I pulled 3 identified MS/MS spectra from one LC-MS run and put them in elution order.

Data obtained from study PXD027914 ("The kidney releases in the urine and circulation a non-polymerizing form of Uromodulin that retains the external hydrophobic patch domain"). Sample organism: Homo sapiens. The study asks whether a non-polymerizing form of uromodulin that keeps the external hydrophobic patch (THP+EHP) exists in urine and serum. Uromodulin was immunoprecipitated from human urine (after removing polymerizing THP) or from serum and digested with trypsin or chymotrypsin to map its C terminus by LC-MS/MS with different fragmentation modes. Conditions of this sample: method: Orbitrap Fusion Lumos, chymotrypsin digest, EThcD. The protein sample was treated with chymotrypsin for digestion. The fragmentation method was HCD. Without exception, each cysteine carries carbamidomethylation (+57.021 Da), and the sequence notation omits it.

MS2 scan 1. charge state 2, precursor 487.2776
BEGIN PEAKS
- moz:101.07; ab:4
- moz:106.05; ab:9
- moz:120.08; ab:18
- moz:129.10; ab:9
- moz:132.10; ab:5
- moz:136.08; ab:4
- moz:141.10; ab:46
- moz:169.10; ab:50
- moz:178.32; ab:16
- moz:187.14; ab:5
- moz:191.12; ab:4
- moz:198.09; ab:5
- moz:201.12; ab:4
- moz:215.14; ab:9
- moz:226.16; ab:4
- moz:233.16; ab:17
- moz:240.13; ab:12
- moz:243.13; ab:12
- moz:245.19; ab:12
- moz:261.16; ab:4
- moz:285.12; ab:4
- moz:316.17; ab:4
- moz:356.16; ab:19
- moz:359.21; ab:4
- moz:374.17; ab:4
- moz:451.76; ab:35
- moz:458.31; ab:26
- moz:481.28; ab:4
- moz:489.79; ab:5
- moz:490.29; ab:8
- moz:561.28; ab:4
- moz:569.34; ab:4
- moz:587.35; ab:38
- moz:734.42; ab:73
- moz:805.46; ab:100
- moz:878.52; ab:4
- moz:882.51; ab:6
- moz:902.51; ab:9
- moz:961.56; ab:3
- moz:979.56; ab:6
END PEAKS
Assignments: 132.10 -> y1, 245.19 -> y2, 458.31 -> y4, 587.35 -> y5, 734.42 -> y6, 805.46 -> y7, 902.51 -> y8, 451.76 -> y8^2+, 169.10 -> b2, 240.13 -> b3, 569.34 -> y5-H2O, 141.10 -> a2, 316.17 -> int PAF, 120.08 -> immonium F
Assignment: APAFEGRIL (near certain, 99%)

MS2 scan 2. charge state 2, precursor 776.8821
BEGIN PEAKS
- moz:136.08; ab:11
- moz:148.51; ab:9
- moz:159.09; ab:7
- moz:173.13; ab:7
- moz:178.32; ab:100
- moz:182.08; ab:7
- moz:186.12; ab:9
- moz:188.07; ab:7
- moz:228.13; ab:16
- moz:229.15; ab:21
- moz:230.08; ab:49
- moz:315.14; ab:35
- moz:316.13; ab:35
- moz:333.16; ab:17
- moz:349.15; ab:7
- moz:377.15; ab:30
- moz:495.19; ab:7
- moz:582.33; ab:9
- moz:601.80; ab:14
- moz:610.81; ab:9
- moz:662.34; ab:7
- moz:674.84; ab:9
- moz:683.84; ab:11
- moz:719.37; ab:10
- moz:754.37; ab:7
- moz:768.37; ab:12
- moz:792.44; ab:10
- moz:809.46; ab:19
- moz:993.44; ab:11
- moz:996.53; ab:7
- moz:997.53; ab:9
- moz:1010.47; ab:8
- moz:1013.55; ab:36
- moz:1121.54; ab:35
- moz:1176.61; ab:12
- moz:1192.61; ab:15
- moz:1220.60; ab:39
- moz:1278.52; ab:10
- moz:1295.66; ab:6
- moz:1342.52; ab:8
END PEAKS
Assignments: 333.16 -> y2, 1013.55 -> y8, 1176.61 -> y9, 662.34 -> y10^2+, 719.37 -> y11^2+, 230.08 -> b2, 377.15 -> b3, 993.44 -> b8, 1121.54 -> b9, 1220.60 -> b10, 610.81 -> b10^2+, 674.84 -> b11^2+, 315.14 -> y2-H2O, 316.13 -> y2-NH3, 996.53 -> y8-NH3, 601.80 -> b10-H2O^2+, 349.15 -> a3, 1192.61 -> a10, 768.37 -> precursor-NH3^2+, 228.13 -> int VQ, 582.33 -> int PREAK, 136.08 -> immonium Y, 159.09 -> immonium W
Assignment: N[Deamidated]NFYPREAKVQW (very likely, 85%); else NN[Deamidated]FYPREAKVQW (long shot, 10%)

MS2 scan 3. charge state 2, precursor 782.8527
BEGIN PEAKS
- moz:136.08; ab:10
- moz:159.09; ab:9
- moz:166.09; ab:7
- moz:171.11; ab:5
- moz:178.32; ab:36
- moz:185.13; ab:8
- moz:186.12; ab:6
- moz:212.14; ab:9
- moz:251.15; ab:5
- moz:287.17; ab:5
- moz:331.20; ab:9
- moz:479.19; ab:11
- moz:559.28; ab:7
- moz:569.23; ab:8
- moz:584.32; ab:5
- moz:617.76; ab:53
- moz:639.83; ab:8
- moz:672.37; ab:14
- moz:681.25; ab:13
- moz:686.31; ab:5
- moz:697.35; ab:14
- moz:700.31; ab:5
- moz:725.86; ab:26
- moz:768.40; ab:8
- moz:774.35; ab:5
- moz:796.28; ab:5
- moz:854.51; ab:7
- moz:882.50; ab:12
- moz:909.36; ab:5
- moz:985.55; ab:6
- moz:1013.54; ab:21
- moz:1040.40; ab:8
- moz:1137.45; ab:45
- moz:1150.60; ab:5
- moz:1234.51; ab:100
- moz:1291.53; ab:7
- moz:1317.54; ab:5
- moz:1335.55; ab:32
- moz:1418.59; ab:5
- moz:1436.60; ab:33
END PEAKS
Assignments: 166.09 -> y1, 681.25 -> y6, 796.28 -> y7, 909.36 -> y8, 1040.40 -> y9, 1137.45 -> y10, 1234.51 -> y11, 1335.55 -> y12, 1436.60 -> y13, 331.20 -> b3, 700.31 -> b13^2+, 1317.54 -> y12-H2O, 1418.59 -> y13-H2O, 212.14 -> b2-H2O
Assignment: KTTPPMLDSDGSFF with a sodium ion in place of a proton (+21.982 Da) (unlocalised) (very likely, 90%)